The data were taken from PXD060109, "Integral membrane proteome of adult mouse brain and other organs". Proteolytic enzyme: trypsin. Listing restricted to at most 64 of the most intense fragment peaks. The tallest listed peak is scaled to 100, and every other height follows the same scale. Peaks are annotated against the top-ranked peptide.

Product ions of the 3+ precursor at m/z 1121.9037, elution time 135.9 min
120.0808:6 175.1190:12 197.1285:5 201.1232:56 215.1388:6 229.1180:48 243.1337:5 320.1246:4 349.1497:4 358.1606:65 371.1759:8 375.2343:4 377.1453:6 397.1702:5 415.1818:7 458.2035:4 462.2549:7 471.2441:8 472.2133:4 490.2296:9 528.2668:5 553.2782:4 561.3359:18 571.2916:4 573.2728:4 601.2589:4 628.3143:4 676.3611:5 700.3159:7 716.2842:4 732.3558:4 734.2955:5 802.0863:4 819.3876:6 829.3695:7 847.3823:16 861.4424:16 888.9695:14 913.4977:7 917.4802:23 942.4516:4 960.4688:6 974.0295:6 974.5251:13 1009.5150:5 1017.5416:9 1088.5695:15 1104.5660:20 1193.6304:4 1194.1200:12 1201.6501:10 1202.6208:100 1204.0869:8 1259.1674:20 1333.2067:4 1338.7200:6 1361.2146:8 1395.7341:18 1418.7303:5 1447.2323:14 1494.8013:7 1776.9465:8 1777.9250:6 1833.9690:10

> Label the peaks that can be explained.
175.12: y1 +R
375.23: y3 +SL
561.34: y5 +VS
676.36: y6 +D
861.44: y8 +GQ
974.53: y9 +L
1088.57: y10 +N
1201.65: y11 +L
1338.72: y12 +H
1395.73: y13 +G
1494.80: y14 +V
1776.95: y17 +PGQ
888.97: y17++
1833.97: y18 +G
917.48: y18++
974.03: y19++ +L
1017.54: y20++ +S
1104.57: y21++ +C[Propionamide]
1202.62: y23++ +PV
1259.17: y24++ +L
1361.21: y26++ +GF
1418.73: y27++ +D
1447.23: y28++ +G
229.12: b2 +DI
358.16: b3 +E
471.24: b4 +I
528.27: b5 +G
700.32: b7 +DG
847.38: b8 +F
960.47: b9 +L
1193.63: y23-H2O++
1194.12: y23-NH3++
829.37: b8-H2O
942.45: b9-H2O
201.12: a2
819.39: a8
197.13: int PV
215.14: int IE-CO
243.13: int IE
320.12: int DGF
371.18: int PVC[Propionamide]
377.15: int GDGF
415.18: int EIGD
458.20: int PVC[Propionamide]S
571.29: int PVC[Propionamide]SL
628.31: int PVC[Propionamide]SLG
120.08: Imm-F

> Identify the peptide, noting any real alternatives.
DIEIGDGFLPVC[Propionamide]SLGPGQVGHLNLGQDVSSLR 0.90

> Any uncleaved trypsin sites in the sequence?
Count: 0.

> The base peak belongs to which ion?
You are looking at y23++ at m/z 1202.6208, which corresponds to the last 23 residues (PVCSLGPGQVGHLNLGQDVSSLR), charge 2+.